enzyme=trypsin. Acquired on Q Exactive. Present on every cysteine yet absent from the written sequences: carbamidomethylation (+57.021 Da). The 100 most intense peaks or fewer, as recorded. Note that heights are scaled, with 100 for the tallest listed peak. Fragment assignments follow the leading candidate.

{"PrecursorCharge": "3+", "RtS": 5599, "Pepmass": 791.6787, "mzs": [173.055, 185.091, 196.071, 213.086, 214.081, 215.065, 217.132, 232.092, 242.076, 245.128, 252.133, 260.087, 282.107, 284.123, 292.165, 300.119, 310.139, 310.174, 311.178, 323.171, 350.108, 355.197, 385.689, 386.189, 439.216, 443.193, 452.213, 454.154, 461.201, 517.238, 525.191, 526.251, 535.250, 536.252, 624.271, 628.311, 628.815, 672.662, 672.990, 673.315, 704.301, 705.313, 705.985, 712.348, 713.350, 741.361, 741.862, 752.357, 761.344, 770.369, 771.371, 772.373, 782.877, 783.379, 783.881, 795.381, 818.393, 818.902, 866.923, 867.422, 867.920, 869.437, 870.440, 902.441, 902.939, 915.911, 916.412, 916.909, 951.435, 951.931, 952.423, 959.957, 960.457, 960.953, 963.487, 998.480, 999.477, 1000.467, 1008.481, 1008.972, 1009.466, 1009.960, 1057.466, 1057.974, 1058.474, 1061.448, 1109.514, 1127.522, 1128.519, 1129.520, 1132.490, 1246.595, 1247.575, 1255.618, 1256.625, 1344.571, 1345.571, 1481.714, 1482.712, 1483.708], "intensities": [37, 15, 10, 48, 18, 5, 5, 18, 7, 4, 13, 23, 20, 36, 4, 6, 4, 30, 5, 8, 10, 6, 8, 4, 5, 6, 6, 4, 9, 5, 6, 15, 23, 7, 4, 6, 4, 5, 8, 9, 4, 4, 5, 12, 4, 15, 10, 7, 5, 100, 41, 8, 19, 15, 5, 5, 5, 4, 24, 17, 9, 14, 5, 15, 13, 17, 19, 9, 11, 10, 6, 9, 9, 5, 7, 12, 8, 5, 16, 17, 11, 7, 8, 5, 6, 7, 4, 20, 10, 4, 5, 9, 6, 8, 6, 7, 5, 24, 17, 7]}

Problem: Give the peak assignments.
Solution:
m/z 310.174: y_2
m/z 439.216: y_3
m/z 526.251: y_4
m/z 673.315: y_5
m/z 770.369: y_6
m/z 385.689: y_6^2
m/z 869.437: y_7
m/z 998.480: y_8
m/z 1127.522: y_9
m/z 1255.618: y_10
m/z 628.311: y_10^2
m/z 1481.714: y_12
m/z 741.361: y_12^2
m/z 915.911: y_15^2
m/z 951.435: y_16^2
m/z 1057.466: y_18^2
m/z 705.313: y_18^3
m/z 173.055: b_2
m/z 260.087: b_3
m/z 292.165: y_2-H2O
m/z 752.357: y_6-H2O
m/z 1109.514: y_9-H2O
m/z 782.877: y_13-H3PO4^2
m/z 818.393: y_14-H3PO4^2
m/z 866.923: y_15-H3PO4^2
m/z 902.441: y_16-H3PO4^2
m/z 959.957: y_17-H3PO4^2
m/z 1008.481: y_18-H3PO4^2
m/z 242.076: b_3-H2O
m/z 454.154: b_5-H2O
m/z 525.191: b_6-H2O
m/z 232.092: a_3
m/z 185.091: internal SP
m/z 213.086: internal PD
m/z 217.132: internal PF-CO
m/z 245.128: internal PF
m/z 282.107: internal SPD-H2O
m/z 284.123: internal PDA
m/z 300.119: internal SPD
m/z 350.108: internal PAT[+79.9663]
m/z 355.197: internal PEK
m/z 452.213: internal PDAPA
m/z 461.201: internal PFSE
m/z 704.301: internal PAT[+79.9663]PEK
m/z 712.348: internal PEKEEV
m/z 311.178: y_2+i
m/z 386.189: y_6^2+i
m/z 628.815: y_10^2+i
m/z 713.350: internal PEKEEV+i
m/z 741.862: y_12^2+i
m/z 771.371: y_6+i
m/z 772.373: y_6+2i
m/z 783.379: y_13-H3PO4^2+i
m/z 783.881: y_13-H3PO4^2+2i
m/z 818.902: y_14-H3PO4^2+i
m/z 867.422: y_15-H3PO4^2+i
m/z 867.920: y_15-H3PO4^2+2i
m/z 870.440: y_7+i
m/z 902.939: y_16-H3PO4^2+i
m/z 916.412: y_15^2+i
m/z 916.909: y_15^2+2i
m/z 951.931: y_16^2+i
m/z 960.457: y_17-H3PO4^2+i
m/z 960.953: y_17-H3PO4^2+2i
m/z 999.477: y_8+i
m/z 1057.974: y_18^2+i
m/z 1058.474: y_18^2+2i
m/z 1128.519: y_9+i
m/z 1129.520: y_9+2i
m/z 1256.625: y_10+i
m/z 1482.712: y_12+i
m/z 1483.708: y_12+2i

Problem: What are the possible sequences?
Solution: DGSPDAPAT[+79.9663]PEKEEVPFSEYK
Estimated probability: 99%